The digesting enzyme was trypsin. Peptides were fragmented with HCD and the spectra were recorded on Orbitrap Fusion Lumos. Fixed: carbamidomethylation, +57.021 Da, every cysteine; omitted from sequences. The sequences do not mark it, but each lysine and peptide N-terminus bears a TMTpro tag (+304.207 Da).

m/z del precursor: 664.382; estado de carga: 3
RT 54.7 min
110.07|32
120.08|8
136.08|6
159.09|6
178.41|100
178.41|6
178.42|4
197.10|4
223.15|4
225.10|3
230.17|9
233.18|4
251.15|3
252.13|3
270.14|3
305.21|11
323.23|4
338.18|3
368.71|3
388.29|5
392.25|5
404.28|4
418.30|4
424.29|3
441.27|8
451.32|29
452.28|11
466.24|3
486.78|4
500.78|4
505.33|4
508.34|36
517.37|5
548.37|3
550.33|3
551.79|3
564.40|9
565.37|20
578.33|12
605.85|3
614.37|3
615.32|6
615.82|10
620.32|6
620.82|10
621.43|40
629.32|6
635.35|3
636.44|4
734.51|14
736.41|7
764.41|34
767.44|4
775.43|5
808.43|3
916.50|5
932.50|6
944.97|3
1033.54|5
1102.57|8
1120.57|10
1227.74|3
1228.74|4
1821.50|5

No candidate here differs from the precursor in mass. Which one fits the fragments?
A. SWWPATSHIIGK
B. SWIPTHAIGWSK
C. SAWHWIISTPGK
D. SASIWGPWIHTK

Choice A, SWWPATSHIIGK. Matched b and y fragment ions: 13 for A, 4 for B, 3 for C and 2 for D.

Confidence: very high, 99%
Interpreted peaks: 451.32 = y1+ | 508.34 = y2+ | 621.43 = y3+ | 734.51 = y4+ | 1227.74 = y9+ | 614.37 = y9++ | 392.25 = b1+ | 578.33 = b2+ | 764.41 = b3+ | 932.50 = b5+ | 1033.54 = b6+ | 1120.57 = b7+ | 629.32 = b8++ | 1102.57 = b7-H2O+ | 620.32 = b8-H2O++ | 550.33 = a2+ | 736.41 = a3+ | 197.10 = internal-SH-CO | 223.15 = internal-HI-CO | 225.10 = internal-SH | 251.15 = internal-HI | 252.13 = internal-PAT-H2O | 270.14 = internal-PAT | 338.18 = internal-SHI | 110.07 = imm. H | 159.09 = imm. W | 305.21 = cleaved tag | 1228.74 = y9+ isotope